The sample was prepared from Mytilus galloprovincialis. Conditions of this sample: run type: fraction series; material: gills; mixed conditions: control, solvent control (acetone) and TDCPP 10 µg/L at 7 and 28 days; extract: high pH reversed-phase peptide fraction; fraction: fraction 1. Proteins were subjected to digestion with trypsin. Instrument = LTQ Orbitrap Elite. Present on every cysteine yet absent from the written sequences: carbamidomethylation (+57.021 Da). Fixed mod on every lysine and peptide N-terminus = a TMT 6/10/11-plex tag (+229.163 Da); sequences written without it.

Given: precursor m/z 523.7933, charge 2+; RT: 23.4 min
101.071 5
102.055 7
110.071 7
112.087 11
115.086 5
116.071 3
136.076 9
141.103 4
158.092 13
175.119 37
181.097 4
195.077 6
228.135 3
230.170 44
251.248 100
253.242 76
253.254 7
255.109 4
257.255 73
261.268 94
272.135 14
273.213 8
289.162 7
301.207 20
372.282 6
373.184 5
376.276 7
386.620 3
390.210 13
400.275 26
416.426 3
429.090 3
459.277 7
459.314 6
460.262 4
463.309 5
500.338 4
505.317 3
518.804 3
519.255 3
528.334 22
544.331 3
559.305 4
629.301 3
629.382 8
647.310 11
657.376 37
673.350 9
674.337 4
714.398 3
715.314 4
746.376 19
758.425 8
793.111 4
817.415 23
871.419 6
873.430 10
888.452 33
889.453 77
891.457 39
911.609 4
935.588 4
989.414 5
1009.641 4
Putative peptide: AVQETNR (very high, 99%)
Modified residues: only the fixed ones
Chemical formula: C40[13C]4H76N13[15N]O15
Calculated mass: 1045.5719 Da
Backbone bonds with an ion: 6 of 6
Protein match: Dynein heavy chain tail domain-containing protein (MGAL_10B090015, A0A8B6D0I8)
Observed mass: 1045.572 Da
Labelled peaks: 101.071 [imm Q] | 102.055 [imm E] | 112.087 [imm R-NH3] | 158.092 [y1-NH3] | 175.119 [y1] | 230.170 [whole tag] | 272.135 [y2-NH3] | 273.213 [a1] | 289.162 [y2] | 301.207 [b1] | 372.282 [a2] | 373.184 [y3-NH3] | 390.210 [y3] | 400.275 [b2] | 500.338 [a3] | 519.255 [y4] | 528.334 [b3] | 629.301 [y5-H2O] | 629.382 [a4] | 647.310 [y5] | 657.376 [b4] | 746.376 [y6] | 758.425 [b5]